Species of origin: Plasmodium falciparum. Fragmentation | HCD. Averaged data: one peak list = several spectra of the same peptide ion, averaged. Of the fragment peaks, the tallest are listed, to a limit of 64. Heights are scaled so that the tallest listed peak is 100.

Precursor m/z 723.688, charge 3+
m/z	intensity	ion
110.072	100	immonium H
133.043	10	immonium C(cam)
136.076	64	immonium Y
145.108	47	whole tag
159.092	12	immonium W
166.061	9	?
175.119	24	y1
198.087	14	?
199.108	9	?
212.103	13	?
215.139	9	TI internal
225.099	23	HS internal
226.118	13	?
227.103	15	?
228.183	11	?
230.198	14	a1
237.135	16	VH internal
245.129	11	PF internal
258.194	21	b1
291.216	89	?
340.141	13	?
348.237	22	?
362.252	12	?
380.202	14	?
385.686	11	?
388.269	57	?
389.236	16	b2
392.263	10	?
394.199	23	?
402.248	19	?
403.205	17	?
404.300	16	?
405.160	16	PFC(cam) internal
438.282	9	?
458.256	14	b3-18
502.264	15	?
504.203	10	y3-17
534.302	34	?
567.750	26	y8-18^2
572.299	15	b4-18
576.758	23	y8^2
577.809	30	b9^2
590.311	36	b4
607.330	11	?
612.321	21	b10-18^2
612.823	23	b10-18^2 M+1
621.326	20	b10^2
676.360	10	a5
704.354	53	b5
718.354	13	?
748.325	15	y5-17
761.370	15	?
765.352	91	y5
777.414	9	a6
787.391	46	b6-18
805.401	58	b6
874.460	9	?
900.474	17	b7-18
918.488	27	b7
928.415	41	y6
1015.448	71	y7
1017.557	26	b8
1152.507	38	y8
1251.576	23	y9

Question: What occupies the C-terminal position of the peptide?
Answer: Residue: arginine (R).

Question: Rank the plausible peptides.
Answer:
1. (itraq4)-LMSNNTIVHSYPFC(cam)WR [very high, 99%]

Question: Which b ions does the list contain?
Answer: b1, b2, b4, b5, b6, b7, b8, b9 and b10.

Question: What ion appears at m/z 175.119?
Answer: That's y1 at m/z 175.119, in other words the last residue (R), charge 1+.

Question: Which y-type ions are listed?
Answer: y1, y5, y6, y7, y8 and y9.